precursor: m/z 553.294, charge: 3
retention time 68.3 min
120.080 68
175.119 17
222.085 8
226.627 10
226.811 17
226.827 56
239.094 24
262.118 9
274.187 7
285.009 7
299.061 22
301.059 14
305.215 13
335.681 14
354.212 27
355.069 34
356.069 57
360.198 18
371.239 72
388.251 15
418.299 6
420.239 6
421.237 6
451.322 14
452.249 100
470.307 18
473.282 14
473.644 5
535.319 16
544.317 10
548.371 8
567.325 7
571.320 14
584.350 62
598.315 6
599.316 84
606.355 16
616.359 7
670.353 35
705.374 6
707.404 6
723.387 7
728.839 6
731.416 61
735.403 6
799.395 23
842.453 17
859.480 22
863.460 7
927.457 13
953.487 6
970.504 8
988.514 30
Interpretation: [+304.2071]-M[+15.9949]FAEQFNVPVR
Estimated confidence: 99%
Mods: a TMTpro tag on the N-terminus and oxidation on M1; Bond coverage: 10 of 10; Source protein: AMP nucleosidase (amn, Q6MNL5); Protein positions: 38-48; Taxon: Bdellovibrio bacteriovorus; Residues the ladder does not order: none
Explained peaks:
mz,ion
120.080,immonium F
175.119,y1+
262.118,int. FN
274.187,y2+
305.215,cleaved tag
354.212,y3-NH3+
371.239,y3+
452.249,b1+
470.307,y4+
535.319,b2-CH4SO+
567.325,y5-NH3+
571.320,a2+
584.350,y5+
599.316,b2+
606.355,b3-CH4SO+
670.353,b3+
731.416,y6+
735.403,b4-CH4SO+
799.395,b4+
842.453,y7-NH3+
859.480,y7+
863.460,b5-CH4SO+
927.457,b5+
970.504,y8-H2O+
988.514,y8+

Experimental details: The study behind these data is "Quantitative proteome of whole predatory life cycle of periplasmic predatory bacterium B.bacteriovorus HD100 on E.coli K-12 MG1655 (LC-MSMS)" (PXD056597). Sample organism: Bdellovibrio bacteriovorus HD100. Recorded for this sample: strain: HD100 and K-12 MG1655; material: cell pellet; genotype: wild type; medium: Ca/HEPES buffer. Enzyme used for proteolysis: trypsin. Mass spectrometer: Orbitrap Fusion Lumos.